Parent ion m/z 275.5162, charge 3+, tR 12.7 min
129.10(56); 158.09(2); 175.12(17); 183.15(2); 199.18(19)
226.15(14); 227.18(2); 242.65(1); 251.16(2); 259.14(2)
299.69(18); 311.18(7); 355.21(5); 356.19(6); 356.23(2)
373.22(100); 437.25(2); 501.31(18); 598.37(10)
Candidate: ILPKPTR (confidence 99%)
Modifications: none | Formula: C38H69N11O9 | Mass error: -1.5 ppm | Backbone bonds with an ion: 5 of 6 | Protein: Small ribosomal subunit protein eS7 (RPS7, P62081) | Organism: Homo sapiens | Measured neutral mass: 823.527 Da
Annotated peaks:
158.09,y1-17
175.12,y1
199.18,a2
226.15,PK internal
227.18,b2
242.65,y4-17(2+)
251.16,y4(2+)
259.14,y2-17
299.69,y5(2+)
355.21,y3-18
356.19,y3-17
356.23,y6(2+)
373.22,y3
501.31,y4
598.37,y5

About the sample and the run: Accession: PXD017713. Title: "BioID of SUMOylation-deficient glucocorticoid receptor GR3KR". Species: Homo sapiens. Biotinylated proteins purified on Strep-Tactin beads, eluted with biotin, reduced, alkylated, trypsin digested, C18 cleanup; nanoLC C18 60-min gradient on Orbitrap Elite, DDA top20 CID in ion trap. Conditions of this sample: strain: Flp-In 293 T-REx; material: cells; genotype: BirA*-GR3KR SUMOylation-deficient glucocorticoid receptor (K277,293,703R), tetracycline-inducible; treatment: vehicle (ethanol); time: 6 h; extract: Strep-Tactin biotin pull-down. Protease: trypsin. Fragmentation: HCD; instrument: LTQ Orbitrap Elite.